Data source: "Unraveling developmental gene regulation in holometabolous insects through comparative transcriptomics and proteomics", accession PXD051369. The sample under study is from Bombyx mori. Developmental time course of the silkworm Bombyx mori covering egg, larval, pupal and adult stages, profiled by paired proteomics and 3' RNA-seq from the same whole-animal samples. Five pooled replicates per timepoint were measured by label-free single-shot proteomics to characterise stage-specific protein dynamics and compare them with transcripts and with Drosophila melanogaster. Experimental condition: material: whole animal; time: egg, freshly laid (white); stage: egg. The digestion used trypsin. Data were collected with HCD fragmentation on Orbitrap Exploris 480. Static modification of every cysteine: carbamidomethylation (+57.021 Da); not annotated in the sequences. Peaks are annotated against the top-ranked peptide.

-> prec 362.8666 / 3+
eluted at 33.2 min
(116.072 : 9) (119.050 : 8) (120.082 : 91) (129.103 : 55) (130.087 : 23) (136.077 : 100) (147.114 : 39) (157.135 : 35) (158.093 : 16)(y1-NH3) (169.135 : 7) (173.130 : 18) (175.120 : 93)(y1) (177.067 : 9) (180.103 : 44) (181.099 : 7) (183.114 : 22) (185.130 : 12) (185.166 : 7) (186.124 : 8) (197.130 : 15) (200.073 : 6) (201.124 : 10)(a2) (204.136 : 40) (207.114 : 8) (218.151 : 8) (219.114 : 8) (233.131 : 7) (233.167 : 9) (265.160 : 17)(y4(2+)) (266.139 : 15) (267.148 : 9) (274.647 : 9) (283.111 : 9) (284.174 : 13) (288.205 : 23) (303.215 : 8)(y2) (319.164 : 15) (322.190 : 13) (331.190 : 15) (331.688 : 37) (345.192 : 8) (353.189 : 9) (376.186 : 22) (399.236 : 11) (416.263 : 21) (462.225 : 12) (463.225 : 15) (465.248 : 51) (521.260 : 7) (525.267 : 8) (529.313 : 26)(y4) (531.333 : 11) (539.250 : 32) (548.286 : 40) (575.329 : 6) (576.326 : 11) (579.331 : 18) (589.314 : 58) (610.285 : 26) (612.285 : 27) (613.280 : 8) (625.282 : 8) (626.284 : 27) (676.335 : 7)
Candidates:
1. EVLTDPEKR (90%)
Calculated mass: 1085.5717 Da; Mass error: +5.8 ppm; Bond coverage: 3 of 8; Organism: Bombyx mori; Measured neutral mass: 1085.578 Da